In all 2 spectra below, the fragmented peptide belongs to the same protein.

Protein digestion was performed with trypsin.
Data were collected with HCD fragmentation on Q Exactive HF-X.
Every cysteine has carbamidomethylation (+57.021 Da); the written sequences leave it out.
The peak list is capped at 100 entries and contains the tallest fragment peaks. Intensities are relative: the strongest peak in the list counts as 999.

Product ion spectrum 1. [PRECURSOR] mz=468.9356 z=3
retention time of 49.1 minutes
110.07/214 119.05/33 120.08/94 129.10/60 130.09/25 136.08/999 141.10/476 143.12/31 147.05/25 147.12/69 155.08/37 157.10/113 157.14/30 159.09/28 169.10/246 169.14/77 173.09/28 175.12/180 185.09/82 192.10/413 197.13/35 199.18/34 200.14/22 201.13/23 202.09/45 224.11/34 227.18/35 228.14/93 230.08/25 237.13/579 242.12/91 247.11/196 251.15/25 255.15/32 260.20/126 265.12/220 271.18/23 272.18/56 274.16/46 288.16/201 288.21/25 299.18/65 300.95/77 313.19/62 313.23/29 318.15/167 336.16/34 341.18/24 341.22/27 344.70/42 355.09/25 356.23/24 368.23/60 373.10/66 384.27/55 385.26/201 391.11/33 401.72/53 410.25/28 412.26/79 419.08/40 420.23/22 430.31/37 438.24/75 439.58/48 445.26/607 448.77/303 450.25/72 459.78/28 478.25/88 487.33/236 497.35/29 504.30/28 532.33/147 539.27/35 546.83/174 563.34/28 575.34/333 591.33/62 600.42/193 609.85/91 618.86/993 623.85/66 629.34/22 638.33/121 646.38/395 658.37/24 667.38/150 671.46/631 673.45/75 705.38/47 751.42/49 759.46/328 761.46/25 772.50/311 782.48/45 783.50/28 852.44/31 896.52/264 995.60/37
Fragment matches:
y1 +R: 175.12
y2 +L: 288.21
y3 +P: 385.26
y4 +F: 532.33
y5 +N: 646.38
y6 +L: 759.46
y7 +H: 896.52
y7^2: 448.77
y8 +V: 995.60
y9^2 +P: 546.83
y10^2 +G: 575.34
y11^2 +S: 618.86
y12^2 +P: 667.38
y12^3: 445.26
b2 +AP: 169.10
y2-17: 271.18
y3-17: 368.23
y5-17: 629.34
y11-18^2: 609.85
y12-18^2: 658.37
a2: 141.10
a3: 228.14
int PSG-18: 224.11
int PSG: 242.12
int PSGPV: 438.24
H immonium: 110.07
F immonium: 120.08
Leading candidate: APSGPVHLNFPLR (confidence 99%)

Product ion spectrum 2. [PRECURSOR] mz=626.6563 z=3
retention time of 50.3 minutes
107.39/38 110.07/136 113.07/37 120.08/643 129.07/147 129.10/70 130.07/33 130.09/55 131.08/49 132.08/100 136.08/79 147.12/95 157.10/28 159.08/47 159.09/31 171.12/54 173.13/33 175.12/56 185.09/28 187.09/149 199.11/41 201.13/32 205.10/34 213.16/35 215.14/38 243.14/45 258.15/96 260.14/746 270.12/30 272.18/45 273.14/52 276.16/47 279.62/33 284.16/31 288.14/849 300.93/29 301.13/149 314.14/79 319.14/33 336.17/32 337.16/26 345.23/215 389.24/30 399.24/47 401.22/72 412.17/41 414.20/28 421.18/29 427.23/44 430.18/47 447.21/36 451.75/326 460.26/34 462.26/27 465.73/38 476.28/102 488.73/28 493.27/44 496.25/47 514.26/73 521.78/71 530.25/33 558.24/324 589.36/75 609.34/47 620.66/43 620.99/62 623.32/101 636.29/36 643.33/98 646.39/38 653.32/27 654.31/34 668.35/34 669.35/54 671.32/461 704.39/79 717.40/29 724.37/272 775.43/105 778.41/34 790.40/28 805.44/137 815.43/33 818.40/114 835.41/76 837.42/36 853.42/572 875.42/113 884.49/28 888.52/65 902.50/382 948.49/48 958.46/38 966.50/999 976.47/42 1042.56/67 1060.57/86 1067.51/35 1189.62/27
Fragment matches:
y1 +K: 147.12
y2 +E: 276.16
y3 +I: 389.24
y4 +S: 476.28
y5 +I: 589.36
y6 +D: 704.39
y7 +T: 805.44
y8 +P: 902.50
y8^2: 451.75
y10 +GT: 1060.57
b2 +HY: 301.13
b3 +E: 430.18
b4 +Q: 558.24
b4^2: 279.62
b5 +L: 671.32
b5^2: 336.17
b6 +F: 818.40
b7 +G: 875.42
b8 +T: 976.47
b8^2: 488.73
y1-18: 129.10
y1-17: 130.09
y2-18: 258.15
y8-18: 884.49
y9-18^2: 493.27
y10-18: 1042.56
y10-18^2: 521.78
y11-18: 1189.62
b3-18: 412.17
b5-18: 653.32
b8-18: 958.46
a2: 273.14
a5: 643.33
a6: 790.40
parent-18^3: 620.66
parent-17^3: 620.99
int PTD: 314.14
int YEQ: 421.18
int PTDI: 427.23
int PTDIS: 514.26
H immonium: 110.07
F immonium: 120.08
Y immonium: 136.08
Leading candidate: HYEQLFGTPTDISIEK (confidence 99%)
Probably mixed in: GGSYIEALSEVK [z=2] - y4 462.26, y6 646.39, y7 775.43, y8 888.52

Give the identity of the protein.
2-succinyl-5-enolpyruvyl-6-hydroxy-3-cyclohexene-1-carboxylate synthase (menD, A0A1D2LSD9, Brochothrix thermosphacta).

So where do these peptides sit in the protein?
APSGPVHLNFPLR (164-176), HYEQLFGTPTDISIEK (503-518).

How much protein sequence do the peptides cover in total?
Of 581 residues, they cover 29 (5%).